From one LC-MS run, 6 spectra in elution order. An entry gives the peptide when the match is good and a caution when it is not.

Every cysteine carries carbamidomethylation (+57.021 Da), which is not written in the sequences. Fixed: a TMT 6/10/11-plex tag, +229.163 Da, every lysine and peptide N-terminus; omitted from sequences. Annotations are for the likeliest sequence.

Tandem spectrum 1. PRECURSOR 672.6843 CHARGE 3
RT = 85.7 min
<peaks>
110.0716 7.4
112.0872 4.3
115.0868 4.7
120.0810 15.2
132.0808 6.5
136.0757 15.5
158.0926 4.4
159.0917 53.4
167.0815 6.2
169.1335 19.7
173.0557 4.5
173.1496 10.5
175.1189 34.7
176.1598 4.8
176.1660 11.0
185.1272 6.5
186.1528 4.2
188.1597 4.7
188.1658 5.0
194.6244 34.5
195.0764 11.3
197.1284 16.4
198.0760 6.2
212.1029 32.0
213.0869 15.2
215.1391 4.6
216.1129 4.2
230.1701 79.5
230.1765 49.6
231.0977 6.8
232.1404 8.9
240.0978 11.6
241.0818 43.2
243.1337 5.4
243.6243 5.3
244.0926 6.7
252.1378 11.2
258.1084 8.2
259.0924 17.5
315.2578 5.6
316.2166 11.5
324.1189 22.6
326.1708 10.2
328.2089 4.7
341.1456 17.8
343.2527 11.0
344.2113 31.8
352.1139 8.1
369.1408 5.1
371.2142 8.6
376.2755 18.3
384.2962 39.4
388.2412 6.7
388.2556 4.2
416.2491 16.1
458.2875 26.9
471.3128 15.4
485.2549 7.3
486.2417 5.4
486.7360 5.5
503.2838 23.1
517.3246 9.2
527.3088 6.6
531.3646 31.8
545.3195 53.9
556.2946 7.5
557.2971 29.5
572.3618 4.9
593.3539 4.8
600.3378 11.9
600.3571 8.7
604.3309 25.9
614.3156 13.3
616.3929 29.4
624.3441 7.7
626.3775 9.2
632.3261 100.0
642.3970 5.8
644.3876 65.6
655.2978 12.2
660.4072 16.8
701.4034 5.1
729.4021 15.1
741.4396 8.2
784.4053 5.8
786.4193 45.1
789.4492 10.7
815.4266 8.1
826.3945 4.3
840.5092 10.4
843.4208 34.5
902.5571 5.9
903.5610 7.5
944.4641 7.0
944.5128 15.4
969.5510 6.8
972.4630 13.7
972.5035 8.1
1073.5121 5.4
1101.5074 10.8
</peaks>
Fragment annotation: 175.1189 (y1 +R), 388.2412 (y3 +GR), 194.6244 (y3²⁺), 252.1378 (y4²⁺ +N[+0.9840]), 343.2527 (b1 +L), 471.3128 (b2 +Q), 600.3571 (b3 +E), 729.4021 (b4 +E), 786.4193 (b5 +G), 972.5035 (b6 +W), 158.0926 (y1-NH3), 371.2142 (y3-NH3), 485.2549 (y4-H2O), 486.2417 (y4-NH3), 243.6243 (y4-NH3²⁺), 784.4053 (y7-H2O), 315.2578 (a1), 572.3618 (a3), 701.4034 (a4), 112.0872 (Imm-R-NH3), 159.0917 (Imm-W), 230.1701 (cleaved tag)
Sequence: LQEEGWLEGELN[+0.9840]GRR - 0.90
Mods: deamidation on N12; Explained intensity: 24%; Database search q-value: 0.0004

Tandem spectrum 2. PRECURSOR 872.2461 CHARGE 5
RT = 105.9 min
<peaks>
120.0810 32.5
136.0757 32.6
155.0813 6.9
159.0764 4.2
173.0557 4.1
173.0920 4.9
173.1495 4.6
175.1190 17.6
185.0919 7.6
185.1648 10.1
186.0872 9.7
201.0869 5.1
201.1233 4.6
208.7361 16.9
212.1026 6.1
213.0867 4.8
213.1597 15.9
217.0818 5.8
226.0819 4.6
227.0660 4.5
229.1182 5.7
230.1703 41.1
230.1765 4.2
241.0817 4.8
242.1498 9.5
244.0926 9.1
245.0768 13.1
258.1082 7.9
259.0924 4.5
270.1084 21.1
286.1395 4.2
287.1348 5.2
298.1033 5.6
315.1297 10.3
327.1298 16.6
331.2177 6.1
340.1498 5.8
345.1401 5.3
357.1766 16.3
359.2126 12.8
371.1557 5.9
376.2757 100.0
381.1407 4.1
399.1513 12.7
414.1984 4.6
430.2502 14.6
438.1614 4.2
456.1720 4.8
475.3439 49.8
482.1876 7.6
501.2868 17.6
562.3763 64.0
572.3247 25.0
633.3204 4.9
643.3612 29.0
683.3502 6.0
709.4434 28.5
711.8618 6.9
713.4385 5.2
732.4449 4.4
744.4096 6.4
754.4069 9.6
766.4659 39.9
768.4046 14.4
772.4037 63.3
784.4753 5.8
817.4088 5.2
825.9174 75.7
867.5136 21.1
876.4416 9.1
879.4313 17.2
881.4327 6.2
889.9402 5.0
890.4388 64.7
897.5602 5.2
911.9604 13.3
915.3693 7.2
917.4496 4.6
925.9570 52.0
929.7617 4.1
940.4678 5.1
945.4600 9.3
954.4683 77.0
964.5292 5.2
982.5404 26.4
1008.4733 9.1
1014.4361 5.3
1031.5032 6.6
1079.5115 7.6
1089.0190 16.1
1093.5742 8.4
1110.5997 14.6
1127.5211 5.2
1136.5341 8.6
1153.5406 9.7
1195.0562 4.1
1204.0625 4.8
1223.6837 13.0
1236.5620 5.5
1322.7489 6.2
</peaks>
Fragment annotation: 376.2757 (y1 +K), 475.3439 (y2 +V), 562.3763 (y3 +S), 709.4434 (y4 +F), 766.4659 (y5 +G), 867.5136 (y6 +T), 982.5404 (y7 +D), 1110.5997 (y8 +Q), 1223.6837 (y9 +I), 1322.7489 (y10 +V), 359.2126 (b1 +E), 430.2502 (b2 +A), 501.2868 (b3 +A), 572.3247 (b4 +A), 643.3612 (b5 +A), 772.4037 (b6 +E), 683.3502 (b11²⁺), 711.8618 (b12²⁺ +G), 768.4046 (b13²⁺ +L), 825.9174 (b14²⁺ +D), 890.4388 (b15²⁺ +E), 925.9570 (b16²⁺ +A), 954.4683 (b17²⁺ +G), 1031.5032 (b19²⁺ +PG), 1089.0190 (b20²⁺ +D), 1153.5406 (b21²⁺ +E), 1204.0625 (b22²⁺ +T), 964.5292 (y7-H2O), 1093.5742 (y8-NH3), 817.4088 (b14-NH3²⁺), 881.4327 (b15-H2O²⁺), 917.4496 (b16-NH3²⁺), 945.4600 (b17-H2O²⁺), 1195.0562 (b22-H2O²⁺), 331.2177 (a1), 744.4096 (a6), 155.0813 (internal-GP), 159.0764 (internal-TG), 173.0557 (internal-GD), 173.0920 (internal-AE-CO), 185.1648 (internal-VI-CO), 186.0872 (internal-GQ), 201.0869 (internal-AE), 201.1233 (internal-LD-CO), 212.1026 (internal-GPG), 213.1597 (internal-VI), 217.0818 (internal-DT), 226.0819 (internal-EN-H2O), 227.0660 (internal-DE-H2O), 229.1182 (internal-LD), 242.1498 (internal-IQ), 244.0926 (internal-EN), 245.0768 (internal-DE), 258.1082 (internal-QE), 270.1084 (internal-PGD), 286.1395 (internal-GLD), 287.1348 (internal-TGQ), 315.1297 (internal-GQE), 327.1298 (internal-GPGD), 345.1401 (internal-QDT), 357.1766 (internal-QEV), 399.1513 (internal-PGDE), 414.1984 (internal-ENGL), 120.0810 (Imm-F), 230.1703 (cleaved tag)
Sequence: EAAAAEPPRENGLDEAGPGDETTGQEVIVIQDTGFSVK picked at isotope +1 - 0.99
Mods: only the fixed ones; Explained intensity: 82%; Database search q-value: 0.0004

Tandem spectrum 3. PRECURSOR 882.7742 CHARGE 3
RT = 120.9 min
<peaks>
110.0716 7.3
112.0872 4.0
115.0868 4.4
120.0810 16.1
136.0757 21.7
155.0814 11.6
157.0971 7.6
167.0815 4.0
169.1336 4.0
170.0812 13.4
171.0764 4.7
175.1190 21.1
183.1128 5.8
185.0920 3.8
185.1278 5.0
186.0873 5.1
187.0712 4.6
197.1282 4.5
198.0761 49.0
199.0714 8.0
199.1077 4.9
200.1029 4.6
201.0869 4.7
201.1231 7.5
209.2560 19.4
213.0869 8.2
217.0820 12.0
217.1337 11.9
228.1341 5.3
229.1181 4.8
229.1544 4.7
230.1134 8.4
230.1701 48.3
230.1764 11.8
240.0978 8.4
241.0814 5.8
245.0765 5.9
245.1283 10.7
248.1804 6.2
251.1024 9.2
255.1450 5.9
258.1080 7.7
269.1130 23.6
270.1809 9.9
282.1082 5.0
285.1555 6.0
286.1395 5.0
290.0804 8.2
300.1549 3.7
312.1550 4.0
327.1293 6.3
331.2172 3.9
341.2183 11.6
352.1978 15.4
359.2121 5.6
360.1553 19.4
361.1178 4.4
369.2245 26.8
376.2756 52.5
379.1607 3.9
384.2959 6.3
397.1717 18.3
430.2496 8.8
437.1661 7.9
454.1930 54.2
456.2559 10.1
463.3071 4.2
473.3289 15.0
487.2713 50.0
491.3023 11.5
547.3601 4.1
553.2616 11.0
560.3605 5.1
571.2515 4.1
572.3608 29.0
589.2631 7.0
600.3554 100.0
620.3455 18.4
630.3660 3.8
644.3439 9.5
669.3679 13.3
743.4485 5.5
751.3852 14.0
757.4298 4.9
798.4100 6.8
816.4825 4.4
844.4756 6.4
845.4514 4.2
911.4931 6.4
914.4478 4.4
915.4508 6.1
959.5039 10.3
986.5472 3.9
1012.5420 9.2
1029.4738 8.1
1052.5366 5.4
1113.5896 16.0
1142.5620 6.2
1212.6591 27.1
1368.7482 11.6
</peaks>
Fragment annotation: 376.2756 (y1 +K), 491.3023 (y2 +D), 620.3455 (y3 +E), 751.3852 (y4 +M), 914.4478 (y5 +Y), 1029.4738 (y6 +D), 1142.5620 (y7 +I), 359.2121 (b1 +E), 430.2496 (b2 +A), 487.2713 (b3 +G), 600.3554 (b4 +I), 844.4756 (b6 +PF), 959.5039 (b7 +D), 331.2172 (a1), 572.3608 (a4), 816.4825 (a6), 360.1553 (internal-PFD), 589.2631 (internal-PFDTQ), 120.0810 (Imm-F), 136.0757 (Imm-Y), 230.1701 (cleaved tag), 915.4508 (y5 isotope)
Sequence: EAGIPFDTQVTDIDYMEDK picked at isotope +1 - 0.99
Mods: only the fixed ones; Explained intensity: 38%; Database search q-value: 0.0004

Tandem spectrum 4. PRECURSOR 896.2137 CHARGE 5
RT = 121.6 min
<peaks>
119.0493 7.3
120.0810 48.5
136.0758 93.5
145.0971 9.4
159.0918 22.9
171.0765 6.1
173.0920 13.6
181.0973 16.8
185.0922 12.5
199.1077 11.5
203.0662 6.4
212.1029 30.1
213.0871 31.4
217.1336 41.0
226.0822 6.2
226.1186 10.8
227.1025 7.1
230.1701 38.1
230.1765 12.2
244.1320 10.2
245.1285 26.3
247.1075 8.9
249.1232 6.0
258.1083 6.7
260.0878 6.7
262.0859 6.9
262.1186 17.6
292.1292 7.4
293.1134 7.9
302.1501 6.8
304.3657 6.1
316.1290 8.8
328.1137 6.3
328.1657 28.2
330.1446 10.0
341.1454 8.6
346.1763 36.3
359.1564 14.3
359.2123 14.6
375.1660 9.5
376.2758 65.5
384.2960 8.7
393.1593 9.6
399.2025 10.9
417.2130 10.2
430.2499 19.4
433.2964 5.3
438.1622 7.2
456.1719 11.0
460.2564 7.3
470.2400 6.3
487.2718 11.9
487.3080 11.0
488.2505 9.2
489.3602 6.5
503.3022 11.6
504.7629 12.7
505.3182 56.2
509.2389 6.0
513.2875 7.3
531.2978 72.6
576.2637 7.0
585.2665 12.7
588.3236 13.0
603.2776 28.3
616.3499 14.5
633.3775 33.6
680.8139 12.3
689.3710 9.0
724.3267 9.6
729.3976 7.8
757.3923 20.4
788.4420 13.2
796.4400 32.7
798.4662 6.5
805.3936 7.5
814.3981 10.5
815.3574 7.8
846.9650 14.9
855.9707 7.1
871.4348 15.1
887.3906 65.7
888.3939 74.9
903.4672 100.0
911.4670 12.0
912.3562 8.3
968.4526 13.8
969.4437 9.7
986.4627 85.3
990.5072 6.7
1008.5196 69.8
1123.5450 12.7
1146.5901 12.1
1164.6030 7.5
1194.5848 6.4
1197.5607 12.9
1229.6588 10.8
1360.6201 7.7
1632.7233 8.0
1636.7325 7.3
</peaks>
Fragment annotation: 376.2758 (y1 +K), 505.3182 (y2 +E), 633.3775 (y3 +Q), 796.4400 (y4 +Y), 911.4670 (y5 +D), 1008.5196 (y6 +P), 504.7629 (y6²⁺), 1123.5450 (y7 +D), 1194.5848 (y8 +A), 359.2123 (b1 +E), 430.2499 (b2 +A), 531.2978 (b3 +T), 757.3923 (b5 +PE), 871.4348 (b6 +N), 986.4627 (b7 +D), 1197.5607 (b9 +PN), 1360.6201 (b10 +Y), 487.3080 (y2-H2O), 616.3499 (y3-NH3), 990.5072 (y6-H2O), 513.2875 (b3-H2O), 968.4526 (b7-H2O), 969.4437 (b7-NH3), 503.3022 (a3), 729.3976 (a5), 145.0971 (internal-AT-CO), 173.0920 (internal-AT), 181.0973 (internal-TP-H2O), 185.0922 (internal-DP-CO), 199.1077 (internal-TP), 203.0662 (internal-SD), 212.1029 (internal-PN), 213.0871 (internal-DP), 217.1336 (internal-PF-CO), 227.1025 (internal-PE), 245.1285 (internal-PF), 249.1232 (internal-TF), 258.1083 (internal-QE), 260.0878 (internal-SDG), 262.0859 (internal-M[+15.9949]N), 292.1292 (internal-YQ), 328.1137 (internal-DPD), 328.1657 (internal-PTF-H2O), 341.1454 (internal-PEN), 346.1763 (internal-PTF), 359.1564 (internal-SDGV), 375.1660 (internal-PNY), 417.2130 (internal-PFTA), 456.1719 (internal-PEND), 488.2505 (internal-PFTAA), 509.2389 (internal-PTFY), 603.2776 (internal-PFTAAD), 120.0810 (Imm-F), 136.0758 (Imm-Y), 230.1701 (cleaved tag)
Sequence: EATPENDPNYFM[+15.9949]NEPTFYTSDGVPFTAADPDYQEK picked at isotope +2 - 0.85
Mods: oxidation on M12; Explained intensity: 66%; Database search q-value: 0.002

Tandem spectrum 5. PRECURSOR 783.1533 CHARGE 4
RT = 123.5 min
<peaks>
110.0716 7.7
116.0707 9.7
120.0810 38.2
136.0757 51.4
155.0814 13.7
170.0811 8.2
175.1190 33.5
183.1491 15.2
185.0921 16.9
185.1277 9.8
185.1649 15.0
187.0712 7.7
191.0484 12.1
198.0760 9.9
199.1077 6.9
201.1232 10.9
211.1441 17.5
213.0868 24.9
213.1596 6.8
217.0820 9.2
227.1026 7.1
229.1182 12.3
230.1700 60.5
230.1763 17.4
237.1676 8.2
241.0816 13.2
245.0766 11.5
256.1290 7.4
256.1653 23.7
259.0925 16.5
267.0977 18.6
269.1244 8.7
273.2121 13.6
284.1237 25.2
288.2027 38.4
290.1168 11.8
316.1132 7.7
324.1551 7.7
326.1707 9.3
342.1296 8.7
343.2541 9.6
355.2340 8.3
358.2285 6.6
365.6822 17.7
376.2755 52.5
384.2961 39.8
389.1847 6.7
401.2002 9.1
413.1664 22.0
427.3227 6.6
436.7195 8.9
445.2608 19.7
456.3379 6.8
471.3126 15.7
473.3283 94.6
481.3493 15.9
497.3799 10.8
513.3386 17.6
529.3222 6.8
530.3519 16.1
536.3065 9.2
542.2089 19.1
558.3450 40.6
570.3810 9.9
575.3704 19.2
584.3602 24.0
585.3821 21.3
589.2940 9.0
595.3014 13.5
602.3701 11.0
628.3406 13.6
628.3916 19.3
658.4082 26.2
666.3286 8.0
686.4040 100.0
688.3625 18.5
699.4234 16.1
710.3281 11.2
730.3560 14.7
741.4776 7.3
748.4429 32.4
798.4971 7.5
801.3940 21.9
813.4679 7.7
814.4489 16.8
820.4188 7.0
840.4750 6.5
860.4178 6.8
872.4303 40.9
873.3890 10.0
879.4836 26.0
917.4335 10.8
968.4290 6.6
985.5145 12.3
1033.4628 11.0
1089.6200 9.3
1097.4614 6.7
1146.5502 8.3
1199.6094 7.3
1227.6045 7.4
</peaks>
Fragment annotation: 376.2755 (y1 +K), 473.3283 (y2 +P), 237.1676 (y2²⁺), 602.3701 (y3 +E), 343.2541 (b1 +L), 456.3379 (b2 +L), 585.3821 (b3 +E), 748.4429 (b4 +Y), 879.4836 (b5 +M), 1089.6200 (b7 +PL), 584.3602 (y3-H2O), 324.1551 (internal-PPE), 136.0757 (Imm-Y), 230.1700 (cleaved tag)
Sequence: LLEYMPLPPEEAENGENAGNEEPK picked at isotope +1 - 0.55; else LLEYMPLPPEEAEN[+0.9840]GENAGNEEPK - 0.20; else LLEYMPLPPEEAENGEN[+0.9840]AGNEEPK - 0.05

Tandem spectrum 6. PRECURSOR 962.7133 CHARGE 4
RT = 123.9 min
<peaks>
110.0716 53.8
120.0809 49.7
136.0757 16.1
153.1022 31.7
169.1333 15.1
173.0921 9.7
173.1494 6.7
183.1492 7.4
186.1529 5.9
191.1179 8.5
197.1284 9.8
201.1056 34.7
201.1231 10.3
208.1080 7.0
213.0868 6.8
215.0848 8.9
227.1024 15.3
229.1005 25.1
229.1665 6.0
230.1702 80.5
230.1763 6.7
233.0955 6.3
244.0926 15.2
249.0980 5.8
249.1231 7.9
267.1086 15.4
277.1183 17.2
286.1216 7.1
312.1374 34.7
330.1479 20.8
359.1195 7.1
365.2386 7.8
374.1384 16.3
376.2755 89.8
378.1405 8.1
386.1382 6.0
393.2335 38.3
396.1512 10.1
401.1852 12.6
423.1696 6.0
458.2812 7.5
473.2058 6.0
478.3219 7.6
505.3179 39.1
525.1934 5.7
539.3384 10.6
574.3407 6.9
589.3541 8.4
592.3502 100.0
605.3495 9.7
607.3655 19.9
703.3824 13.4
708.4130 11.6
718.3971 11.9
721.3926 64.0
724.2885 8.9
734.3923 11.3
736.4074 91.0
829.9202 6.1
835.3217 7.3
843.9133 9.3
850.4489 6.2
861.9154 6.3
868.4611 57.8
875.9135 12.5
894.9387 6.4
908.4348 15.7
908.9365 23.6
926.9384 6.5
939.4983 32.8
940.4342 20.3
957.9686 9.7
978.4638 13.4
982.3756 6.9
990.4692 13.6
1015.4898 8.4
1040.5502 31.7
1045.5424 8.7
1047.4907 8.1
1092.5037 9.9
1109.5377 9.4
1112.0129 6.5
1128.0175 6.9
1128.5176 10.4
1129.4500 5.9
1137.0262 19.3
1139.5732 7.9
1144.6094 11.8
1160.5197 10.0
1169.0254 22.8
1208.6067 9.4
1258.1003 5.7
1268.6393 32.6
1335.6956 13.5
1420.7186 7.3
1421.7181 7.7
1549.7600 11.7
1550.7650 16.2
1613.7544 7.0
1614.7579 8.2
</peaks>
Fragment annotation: 376.2755 (y1 +K), 505.3179 (y2 +E), 592.3502 (y3 +S), 721.3926 (y4 +E), 868.4611 (y5 +F), 939.4983 (y6 +A), 1040.5502 (y7 +T), 1268.6393 (y9 +PM), 393.2335 (b1 +Y), 607.3655 (b3 +IT), 736.4074 (b4 +E), 1109.5377 (b7 +PEM[+15.9949]), 1208.6067 (b8 +V), 1613.7544 (b11 +FEE), 875.9135 (b12²⁺ +H), 940.4342 (b13²⁺ +E), 1169.0254 (b17²⁺), 574.3407 (y3-H2O), 703.3824 (y4-H2O), 850.4489 (y5-H2O), 589.3541 (b3-H2O), 718.3971 (b4-H2O), 1045.5424 (b7-CH4SO), 1144.6094 (b8-CH4SO), 1420.7186 (b10-CH4SO), 1549.7600 (b11-CH4SO), 1160.5197 (b17-NH3²⁺), 365.2386 (a1), 478.3219 (a2), 708.4130 (a4), 173.0921 (internal-TA), 201.1056 (internal-PM-CO), 215.0848 (internal-MT-H2O), 227.1024 (internal-EP), 229.1005 (internal-PM), 233.0955 (internal-MT), 244.0926 (internal-NE), 249.0980 (internal-EH-H2O), 249.1231 (internal-FE-CO), 267.1086 (internal-EH), 277.1183 (internal-FE), 312.1374 (internal-PMT-H2O), 330.1479 (internal-PMT), 359.1195 (internal-NED), 374.1384 (internal-PEM[+15.9949]), 378.1405 (internal-EEH-H2O), 396.1512 (internal-EEH), 401.1852 (internal-PMTA), 473.2058 (internal-PEM[+15.9949]V), 525.1934 (internal-EEHE), 110.0716 (Imm-H), 120.0809 (Imm-F), 136.0757 (Imm-Y), 230.1702 (cleaved tag), 1421.7181 (b10-CH4SO isotope), 1550.7650 (b11-CH4SO isotope), 1614.7579 (b11 isotope)
Sequence: YITEPEM[+15.9949]VFEEHEVNEDIQPMTAFESEK picked at isotope +2 - 0.95
Mods: oxidation on M7; Explained intensity: 76%; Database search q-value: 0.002

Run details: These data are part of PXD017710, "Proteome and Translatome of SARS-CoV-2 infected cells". Sampled organism(s): Homo sapiens. The sample: run type: fraction series; material: cells; fraction: 2. Peptides were produced with trypsin as the protease. Recorded with HCD fragmentation (instrument: Q Exactive HF).